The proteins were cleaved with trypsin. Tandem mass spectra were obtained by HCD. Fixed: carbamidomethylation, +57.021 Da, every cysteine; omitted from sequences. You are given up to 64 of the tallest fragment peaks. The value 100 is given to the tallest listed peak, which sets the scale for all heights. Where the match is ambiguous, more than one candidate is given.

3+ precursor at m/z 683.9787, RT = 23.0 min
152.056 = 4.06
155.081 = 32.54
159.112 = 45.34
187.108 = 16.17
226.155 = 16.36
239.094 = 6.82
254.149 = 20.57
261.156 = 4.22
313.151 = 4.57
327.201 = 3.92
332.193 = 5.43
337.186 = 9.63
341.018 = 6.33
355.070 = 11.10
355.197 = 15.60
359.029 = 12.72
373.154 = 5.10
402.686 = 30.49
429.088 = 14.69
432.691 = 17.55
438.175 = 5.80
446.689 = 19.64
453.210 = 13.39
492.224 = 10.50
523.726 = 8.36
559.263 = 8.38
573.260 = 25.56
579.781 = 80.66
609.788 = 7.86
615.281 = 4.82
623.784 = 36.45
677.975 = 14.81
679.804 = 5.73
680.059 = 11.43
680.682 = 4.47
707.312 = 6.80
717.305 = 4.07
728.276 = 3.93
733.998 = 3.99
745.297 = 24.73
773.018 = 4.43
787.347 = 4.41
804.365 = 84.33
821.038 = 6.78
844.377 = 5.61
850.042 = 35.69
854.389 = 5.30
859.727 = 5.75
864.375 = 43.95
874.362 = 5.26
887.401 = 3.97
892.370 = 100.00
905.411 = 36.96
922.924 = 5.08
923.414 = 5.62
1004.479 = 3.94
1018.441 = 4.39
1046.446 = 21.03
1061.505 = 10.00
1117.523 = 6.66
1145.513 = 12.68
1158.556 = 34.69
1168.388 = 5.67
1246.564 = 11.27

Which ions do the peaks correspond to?
261.156 (y2), 332.193 (y3), 492.224 (y4), 707.312 (y6), 804.365 (y7), 402.686 (y7^2+), 905.411 (y8), 453.210 (y8^2+), 1004.479 (y9), 1061.505 (y10), 1158.556 (y11), 579.781 (y11^2+), 745.297 (b6), 373.154 (b6^2+), 892.370 (b7), 446.689 (b7^2+), 1046.446 (b9), 523.726 (b9^2+), 1145.513 (b10), 573.260 (b10^2+), 1246.564 (b11), 623.784 (b11^2+), 887.401 (y8-18), 728.276 (b6-17), 874.362 (b7-18), 438.175 (b7-17^2+), 717.305 (a6), 864.375 (a7), 1117.523 (a10), 677.975 (prec-18^3+), 155.081 (int. PG), 254.149 (int. PGV), 313.151 (int. PSQ), 355.197 (int. PGVT)

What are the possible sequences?
ERQNCGFPGVTPSQCANK, probability 99%